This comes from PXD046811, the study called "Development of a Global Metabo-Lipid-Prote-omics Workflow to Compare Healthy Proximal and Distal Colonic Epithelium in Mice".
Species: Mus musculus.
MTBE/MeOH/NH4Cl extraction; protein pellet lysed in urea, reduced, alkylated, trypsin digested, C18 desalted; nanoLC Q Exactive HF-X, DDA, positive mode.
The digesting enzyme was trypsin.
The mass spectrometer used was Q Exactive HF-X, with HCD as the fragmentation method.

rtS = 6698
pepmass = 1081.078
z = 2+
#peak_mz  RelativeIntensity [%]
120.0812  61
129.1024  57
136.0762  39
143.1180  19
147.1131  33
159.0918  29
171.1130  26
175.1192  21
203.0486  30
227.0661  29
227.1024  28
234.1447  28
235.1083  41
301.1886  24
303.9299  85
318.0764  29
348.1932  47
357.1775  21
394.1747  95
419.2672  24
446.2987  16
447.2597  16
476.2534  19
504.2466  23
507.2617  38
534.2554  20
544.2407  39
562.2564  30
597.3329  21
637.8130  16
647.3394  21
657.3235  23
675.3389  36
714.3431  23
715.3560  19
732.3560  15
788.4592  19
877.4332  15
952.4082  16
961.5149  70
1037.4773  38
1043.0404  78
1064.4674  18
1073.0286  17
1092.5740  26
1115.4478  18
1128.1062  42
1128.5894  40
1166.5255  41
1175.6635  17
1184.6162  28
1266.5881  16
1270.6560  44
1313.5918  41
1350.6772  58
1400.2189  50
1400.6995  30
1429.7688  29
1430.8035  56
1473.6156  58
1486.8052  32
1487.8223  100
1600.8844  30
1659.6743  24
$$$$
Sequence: TPESFLGPSASSLVNLDSLVK [90%]
Chemical formula: C96H157N23O33; Bonds covered: 6 of 20; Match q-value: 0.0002; Protein: Epsin-3 (Epn3, Q91W69); Protein positions: 494-514; Organism: Mus musculus; Observed mass: 2160.141 Da; Residues the ladder does not order: T1-F5, P8-V14, N15-D17, S18-V20
Explained peaks: 120.0812 imm. F, 129.1024 y1-H2O, 147.1131 y1, 171.1130 a2, 446.2987 y4, 534.2554 a5, 544.2407 b5-H2O, 562.2564 b5, 647.3394 a6, 657.3235 b6-H2O, 675.3389 b6, 714.3431 b7-H2O, 732.3560 b7, 788.4592 y7, 1429.7688 y14, 1486.8052 y15